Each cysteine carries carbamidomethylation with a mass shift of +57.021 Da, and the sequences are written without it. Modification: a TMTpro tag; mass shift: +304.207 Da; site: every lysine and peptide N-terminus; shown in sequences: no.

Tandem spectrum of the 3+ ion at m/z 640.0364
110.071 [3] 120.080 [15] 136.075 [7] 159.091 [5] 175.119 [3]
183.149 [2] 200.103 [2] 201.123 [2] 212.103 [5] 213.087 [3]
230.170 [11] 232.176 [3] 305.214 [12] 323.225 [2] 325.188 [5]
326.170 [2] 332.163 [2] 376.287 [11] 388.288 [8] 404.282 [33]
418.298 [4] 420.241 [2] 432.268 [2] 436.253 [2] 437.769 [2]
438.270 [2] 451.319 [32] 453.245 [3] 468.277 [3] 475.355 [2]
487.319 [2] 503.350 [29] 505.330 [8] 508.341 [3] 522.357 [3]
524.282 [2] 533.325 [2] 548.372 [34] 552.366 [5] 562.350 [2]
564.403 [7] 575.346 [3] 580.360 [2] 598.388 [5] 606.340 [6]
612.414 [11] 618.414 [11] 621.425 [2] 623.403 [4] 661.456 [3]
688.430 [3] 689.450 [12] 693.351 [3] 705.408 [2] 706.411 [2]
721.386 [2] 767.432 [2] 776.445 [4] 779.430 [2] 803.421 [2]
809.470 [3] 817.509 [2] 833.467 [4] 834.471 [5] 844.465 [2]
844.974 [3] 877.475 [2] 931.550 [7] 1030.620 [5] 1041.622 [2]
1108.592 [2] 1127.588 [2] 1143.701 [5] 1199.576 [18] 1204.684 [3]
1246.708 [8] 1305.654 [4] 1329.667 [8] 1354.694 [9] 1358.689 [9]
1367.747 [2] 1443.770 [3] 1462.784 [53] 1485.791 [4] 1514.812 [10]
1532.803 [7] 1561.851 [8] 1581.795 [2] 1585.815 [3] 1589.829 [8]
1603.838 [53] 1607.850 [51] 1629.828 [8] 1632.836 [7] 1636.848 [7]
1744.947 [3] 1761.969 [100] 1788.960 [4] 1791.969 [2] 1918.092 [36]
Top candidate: VFYYLVQDLK and a sodium ion in place of a proton (+21.982 Da), position not fixed by the fragments
Probability correct: 0.50
Alternatives: none in contention
Ion assignments:
451.319,y1 +K
564.403,y2 +L
1041.622,y6
1204.684,y7 +Y
1367.747,y8 +Y
1514.812,y9 +F
404.282,b1 +V
877.475,b4 +FYY
1354.694,b8
376.287,a1
1918.092,precursor
120.080,immonium F
136.075,immonium Y
305.214,tag ion

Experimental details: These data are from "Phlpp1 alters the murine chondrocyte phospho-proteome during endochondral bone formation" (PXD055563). The biological source of the sample is Mus musculus. Digestion protease: trypsin. The instrument was Orbitrap Fusion Lumos.